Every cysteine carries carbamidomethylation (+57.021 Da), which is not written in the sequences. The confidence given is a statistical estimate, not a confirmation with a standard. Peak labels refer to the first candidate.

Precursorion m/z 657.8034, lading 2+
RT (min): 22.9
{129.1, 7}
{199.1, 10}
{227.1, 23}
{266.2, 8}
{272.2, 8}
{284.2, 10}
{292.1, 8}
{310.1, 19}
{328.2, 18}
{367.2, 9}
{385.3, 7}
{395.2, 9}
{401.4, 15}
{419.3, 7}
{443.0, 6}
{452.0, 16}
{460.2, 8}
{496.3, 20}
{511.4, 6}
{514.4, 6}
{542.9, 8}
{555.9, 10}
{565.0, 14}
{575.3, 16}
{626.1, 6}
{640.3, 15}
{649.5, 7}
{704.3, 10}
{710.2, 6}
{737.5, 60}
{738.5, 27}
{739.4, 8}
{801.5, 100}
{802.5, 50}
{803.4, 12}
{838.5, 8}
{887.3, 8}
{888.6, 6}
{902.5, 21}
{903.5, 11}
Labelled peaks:
801.5: y(7)
802.5: y(7) isotope
902.5: y(8)
496.3: b(5)-H2O
452.0: y(8)^2+
575.3: y(5)
401.4: y(7)^2+
565.0: y(10)^2+
903.5: y(8) isotope
555.9: y(10)-H2O^2+
284.2: b(3)
704.3: y(6)
395.2: b(4)-H2O
266.2: b(3)-H2O
272.2: y(2)
419.3: y(3)
385.3: a(4)
514.4: b(5)
Call: EGPETPEGVM[Oxidation]PR
Conf.: 99%
Also possible: none close
Mods: oxidation on M10
Formula: C54H87N15O21S
Calculated monoisotopic mass: 1313.5922 Da
Mass error: +0.1 ppm
Intensity explained: 54%
Bond coverage: 8 of 11
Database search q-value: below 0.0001
Measured neutral mass: 1313.592 Da
Order taken from the database: E1-G2, G8-V9, P11-R12

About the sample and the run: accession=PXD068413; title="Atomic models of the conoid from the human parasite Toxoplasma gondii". This one is from Toxoplasma gondii. Proteolysis was carried out with trypsin. Spectrometer: Orbitrap Eclipse. Fragment m/z values are accurate only to about 0.5.